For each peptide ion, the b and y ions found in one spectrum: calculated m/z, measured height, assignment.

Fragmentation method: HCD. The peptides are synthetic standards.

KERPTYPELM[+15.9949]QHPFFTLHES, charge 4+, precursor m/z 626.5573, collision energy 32
106.050  136 [y(1)]; 207.627  25 [b(3) 2+]; 235.092  185 [y(2)]; 258.145  25 [b(2)]; 306.677  160 [b(5) 2+]; 372.151  999 [y(3)]; 372.201  74 [b(9) 3+]; 388.208  629 [b(6) 2+]; 414.246  123 [b(3)]; 421.213  25 [b(10) 3+];
436.735  271 [b(7) 2+]; 485.235  148 [y(4)]; 489.240  740 [y(8) 2+]; 501.256  321 [b(8) 2+]; 501.575  25 [y(12) 3+]; 509.586  86 [b(12) 3+]; 511.299  12 [b(4)]; 541.936  148 [b(13) 3+]; 557.798  160 [b(9) 2+]; 576.940  530 [y(14) 3+];
586.283  160 [y(5)]; 590.959  62 [b(14) 3+]; 612.346  111 [b(5)]; 631.316  173 [b(10) 2+]; 639.982  74 [b(15) 3+]; 673.665  86 [b(16) 3+]; 695.345  173 [b(11) 2+]; 711.359  49 [b(17) 3+]; 733.352  222 [y(6)]; 749.362  37 [y(18) 3+];
751.858  160 [y(12) 2+]; 763.875  173 [b(12) 2+]; 775.410  493 [b(6)]; 792.376  111 [y(19) 3+]; 812.401  99 [b(13) 2+]; 816.380  74 [y(13) 2+]; 864.906  308 [y(14) 2+]; 880.420  99 [y(7)]; 885.935  25 [b(14) 2+]; 959.469  111 [b(15) 2+];
977.473  345 [y(8)]; 1001.505  358 [b(8)]; 1009.993  148 [b(16) 2+]; 1066.535  62 [b(17) 2+]

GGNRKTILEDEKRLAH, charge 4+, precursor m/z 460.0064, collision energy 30
156.077  375 [y(1)]; 227.114  25 [y(2)]; 290.159  25 [y(7) 3+]; 307.672  300 [b(6) 2+]; 312.701  375 [y(5) 2+]; 364.214  200 [b(7) 2+]; 370.868  25 [y(9) 3+]; 377.222  325 [y(6) 2+]; 385.194  25 [b(4)]; 408.563  50 [y(10) 3+];
420.756  50 [b(8) 2+]; 434.735  175 [y(7) 2+]; 485.277  50 [b(9) 2+]; 496.299  25 [y(4)]; 499.257  400 [y(8) 2+]; 499.943  25 [b(13) 3+]; 513.289  400 [b(5)]; 537.637  25 [b(14) 3+]; 542.791  225 [b(10) 2+]; 555.799  999 [y(9) 2+];
561.316  150 [b(15) 3+]; 574.992  75 [y(14) 3+]; 607.312  50 [b(11) 2+]; 612.341  250 [y(10) 2+]; 614.337  125 [b(6)]; 624.394  25 [y(5)]; 662.865  100 [y(11) 2+]; 727.421  50 [b(7)]; 868.464  50 [y(7)]; 997.506  50 [y(8)]

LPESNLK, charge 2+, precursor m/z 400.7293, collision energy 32
147.113  150 [y(1)]; 211.144  30 [b(2)]; 260.197  50 [y(2)]; 344.187  999 [y(6) 2+]; 374.240  40 [y(3)]; 461.272  260 [y(4)]; 541.262  80 [b(5)]; 590.314  390 [y(5)]; 687.367  400 [y(6)]

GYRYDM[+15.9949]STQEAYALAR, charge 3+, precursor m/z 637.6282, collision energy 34
175.119  340 [y(1)]; 221.092  20 [b(2)]; 246.156  200 [y(2)]; 297.174  20 [y(5) 2+]; 328.145  20 [b(5) 2+]; 359.240  300 [y(3)]; 377.193  160 [b(3)]; 401.663  100 [b(6) 2+]; 430.277  689 [y(4)]; 445.179  40 [b(7) 2+];
495.703  10 [b(8) 2+]; 540.257  40 [b(4)]; 559.732  20 [b(9) 2+]; 593.341  999 [y(5)]; 624.253  40 [b(10) 2+]; 655.283  490 [b(5)]; 664.378  999 [y(6)]; 793.420  939 [y(7)]; 802.319  390 [b(6)]; 889.351  150 [b(7)];
921.479  529 [y(8)]; 990.399  130 [b(8)]; 1022.527  40 [y(9)]; 1109.559  30 [y(10)]; 1118.457  50 [b(9)]; 1247.500  30 [b(10)]; 1318.537  30 [b(11)]

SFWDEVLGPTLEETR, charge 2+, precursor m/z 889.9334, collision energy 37
175.119  110 [y(1)]; 235.108  110 [b(2)]; 276.167  210 [y(2)]; 405.209  100 [y(3)]; 421.187  40 [b(3)]; 534.252  50 [y(4)]; 536.214  70 [b(4)]; 647.336  20 [y(5)]; 665.257  70 [b(5)]; 748.384  20 [y(6)];
764.325  20 [b(6)]; 845.436  360 [y(7)]; 902.458  999 [y(8)]; 1015.542  709 [y(9)]; 1114.610  210 [y(10)]; 1243.653  110 [y(11)]; 1358.680  130 [y(12)]; 1544.759  20 [y(13)]

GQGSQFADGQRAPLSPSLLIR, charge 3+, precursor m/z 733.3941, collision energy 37
175.119  260 [y(1)]; 186.087  260 [b(2)]; 243.109  70 [b(3)]; 288.203  20 [y(2)]; 330.141  30 [b(4)]; 349.732  20 [y(6) 2+]; 401.287  30 [y(3)]; 514.371  20 [y(4)]; 601.403  20 [y(5)]; 611.885  30 [y(11) 2+];
675.914  20 [y(12) 2+]; 698.456  140 [y(6)]; 704.425  999 [y(13) 2+]; 761.939  410 [y(14) 2+]; 785.488  120 [y(7)]; 797.457  370 [y(15) 2+]; 870.991  340 [y(16) 2+]; 898.572  20 [y(8)]; 935.021  80 [y(17) 2+]; 978.537  70 [y(18) 2+];
995.625  240 [y(9)]; 1007.047  260 [y(19) 2+]; 1066.662  130 [y(10)]

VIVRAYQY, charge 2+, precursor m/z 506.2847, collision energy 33
182.081  519 [y(1)]; 213.160  250 [b(2)]; 310.140  20 [y(2)]; 468.329  80 [b(4)]; 539.366  110 [b(5)]; 700.341  90 [y(5)]; 702.430  400 [b(6)]; 799.410  999 [y(6)]; 830.488  360 [b(7)]; 912.494  210 [y(7)]